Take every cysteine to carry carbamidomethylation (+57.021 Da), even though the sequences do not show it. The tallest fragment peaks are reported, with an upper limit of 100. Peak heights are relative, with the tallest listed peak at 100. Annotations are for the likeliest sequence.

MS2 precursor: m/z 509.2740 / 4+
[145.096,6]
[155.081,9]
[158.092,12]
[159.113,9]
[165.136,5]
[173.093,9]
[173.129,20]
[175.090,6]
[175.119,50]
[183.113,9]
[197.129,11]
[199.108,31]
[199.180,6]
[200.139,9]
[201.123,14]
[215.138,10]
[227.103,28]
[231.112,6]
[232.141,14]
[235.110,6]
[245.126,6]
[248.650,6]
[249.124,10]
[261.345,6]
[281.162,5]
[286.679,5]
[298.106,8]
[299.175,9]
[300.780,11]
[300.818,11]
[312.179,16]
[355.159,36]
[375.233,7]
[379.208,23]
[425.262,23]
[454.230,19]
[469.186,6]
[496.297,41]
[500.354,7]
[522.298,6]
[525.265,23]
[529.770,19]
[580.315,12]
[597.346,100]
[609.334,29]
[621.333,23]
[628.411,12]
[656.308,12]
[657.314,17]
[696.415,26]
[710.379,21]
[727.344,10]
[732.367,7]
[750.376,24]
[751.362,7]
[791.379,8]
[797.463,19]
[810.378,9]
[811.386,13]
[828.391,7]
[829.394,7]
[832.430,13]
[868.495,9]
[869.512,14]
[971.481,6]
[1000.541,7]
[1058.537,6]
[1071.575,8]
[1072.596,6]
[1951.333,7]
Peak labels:
- 175.119: y1 +R
- 232.141: y2 +G
- 379.208: y3 +F
- 621.333: y5 +LE
- 750.376: y6 +E
- 791.379: b7
- 1058.537: b10 +PVA
- 529.770: b10++
- 158.092: y1-NH3
- 732.367: y6-H2O
Top hit: HSTQIHSPVAIIELEFGR (90%)
Calculated monoisotopic mass: 2033.0694 Da
Intensity explained: 18%
Bond coverage: 7 of 17
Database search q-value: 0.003
Measured neutral mass: 2033.067 Da
Order taken from the database: H1-S7, P8-A10, L14-E15

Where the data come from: The sample under study is from Rattus norvegicus. The digestion used trypsin. Recorded with HCD fragmentation (instrument: Q Exactive).